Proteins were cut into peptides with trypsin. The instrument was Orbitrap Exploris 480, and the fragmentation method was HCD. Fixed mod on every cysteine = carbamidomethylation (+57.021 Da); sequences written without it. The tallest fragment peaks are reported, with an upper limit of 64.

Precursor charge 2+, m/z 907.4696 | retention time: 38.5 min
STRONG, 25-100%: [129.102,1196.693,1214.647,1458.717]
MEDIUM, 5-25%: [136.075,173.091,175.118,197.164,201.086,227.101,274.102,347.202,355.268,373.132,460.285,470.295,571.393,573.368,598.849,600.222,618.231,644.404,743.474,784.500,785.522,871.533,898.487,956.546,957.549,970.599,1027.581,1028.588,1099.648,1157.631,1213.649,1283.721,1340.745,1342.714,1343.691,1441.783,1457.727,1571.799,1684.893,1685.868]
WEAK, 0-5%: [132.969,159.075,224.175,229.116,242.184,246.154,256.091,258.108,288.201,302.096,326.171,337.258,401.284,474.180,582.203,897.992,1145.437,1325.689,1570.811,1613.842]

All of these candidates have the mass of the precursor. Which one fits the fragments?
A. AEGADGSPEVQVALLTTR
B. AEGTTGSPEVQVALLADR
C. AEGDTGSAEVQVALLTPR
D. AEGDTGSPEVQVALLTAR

Choose D, AEGDTGSPEVQVALLTAR. Looking at matched b and y ions, we get 4 for A, 4 for B, 12 for C and 21 for D.

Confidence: 0.99
Peak annotations: y1 +R at 175.118; y2 +A at 246.154; y3 +T at 347.202; y4 +L at 460.285; y5 +L at 573.368; y6 +A at 644.404; y7 +V at 743.474; y8 +Q at 871.533; y9 +V at 970.599; y10 +E at 1099.648; y11 +P at 1196.693; y11^2 at 598.849; y12 +S at 1283.721; y13 +G at 1340.745; y14 +T at 1441.783; y16 +GD at 1613.842; b2 +AE at 201.086; b3 +G at 258.108; b4 +D at 373.132; b5 +T at 474.180; b7 +GS at 618.231; b7-18 at 600.222; a2 at 173.091; int(TG) at 159.075; int(PE) at 227.101; int(EV) at 229.116; int(GDT-18) at 256.091; int(GDT) at 274.102; int(EGD) at 302.096; int(PEV) at 326.171
Another precursor seems to contribute: KLLDQGEAGDNVGLLLR, 2+, precursor 906.01. Ions: b2 at 242.184; y2 at 288.201; b3 at 355.268; y3 at 401.284; b4 at 470.295; y5 at 571.393; y7 at 784.500; y9 at 956.546; y10 at 1027.581; y12 at 1213.649